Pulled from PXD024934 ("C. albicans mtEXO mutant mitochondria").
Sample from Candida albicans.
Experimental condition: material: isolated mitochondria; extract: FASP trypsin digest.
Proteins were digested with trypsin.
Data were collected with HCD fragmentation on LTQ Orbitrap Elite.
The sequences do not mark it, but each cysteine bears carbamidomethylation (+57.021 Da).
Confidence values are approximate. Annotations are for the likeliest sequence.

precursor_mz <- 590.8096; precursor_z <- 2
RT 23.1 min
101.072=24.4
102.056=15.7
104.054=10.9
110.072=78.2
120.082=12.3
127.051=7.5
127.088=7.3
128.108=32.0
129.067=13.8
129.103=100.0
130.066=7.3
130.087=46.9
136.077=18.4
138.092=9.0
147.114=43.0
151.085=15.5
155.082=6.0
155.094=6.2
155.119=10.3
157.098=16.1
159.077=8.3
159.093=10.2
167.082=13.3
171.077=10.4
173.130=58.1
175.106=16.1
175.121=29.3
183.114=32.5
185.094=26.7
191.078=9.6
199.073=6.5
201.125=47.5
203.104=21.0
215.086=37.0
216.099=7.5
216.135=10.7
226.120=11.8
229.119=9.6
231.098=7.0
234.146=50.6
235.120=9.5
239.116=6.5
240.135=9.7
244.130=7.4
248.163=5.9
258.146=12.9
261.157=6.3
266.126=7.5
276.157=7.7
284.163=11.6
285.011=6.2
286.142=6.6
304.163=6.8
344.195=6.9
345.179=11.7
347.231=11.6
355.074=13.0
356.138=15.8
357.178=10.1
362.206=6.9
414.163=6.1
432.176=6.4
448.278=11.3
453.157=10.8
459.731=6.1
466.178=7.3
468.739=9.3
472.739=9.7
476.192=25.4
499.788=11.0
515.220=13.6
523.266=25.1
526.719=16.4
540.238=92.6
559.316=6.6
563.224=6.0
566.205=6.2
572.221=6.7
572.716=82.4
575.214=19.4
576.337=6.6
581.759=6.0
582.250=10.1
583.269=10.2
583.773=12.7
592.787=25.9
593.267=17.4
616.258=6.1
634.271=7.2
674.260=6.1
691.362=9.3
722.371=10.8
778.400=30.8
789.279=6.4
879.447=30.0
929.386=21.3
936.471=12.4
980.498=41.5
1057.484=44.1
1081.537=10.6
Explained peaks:
ion	m/z
immonium Q	101.072
y1-H2O	129.103
y1-NH3	130.087
y1	147.114
a2	173.130
b2-H2O	183.114
b2	201.125
y2-H2O	216.135
y2	234.146
b3-H2O	284.163
y3	347.231
TSDQ internal	432.176
y4	448.278
y5-NH3	559.316
y5	576.337
y6	691.362
y7	778.400
y8	879.447
y9	980.498
y10	1081.537
Peptide: VTTTSDQTISK, near certain
Modifications: none
Molecular formula: C48H85N13O21
Monoisotopic mass: 1179.5983 Da
Error: +5.4 ppm
Explained intensity: 33%
Source protein: Ribosome biogenesis protein YTM1 (YTM1, Q5APF0)
Protein's organism: Candida albicans
Neutral mass: 1179.605 Da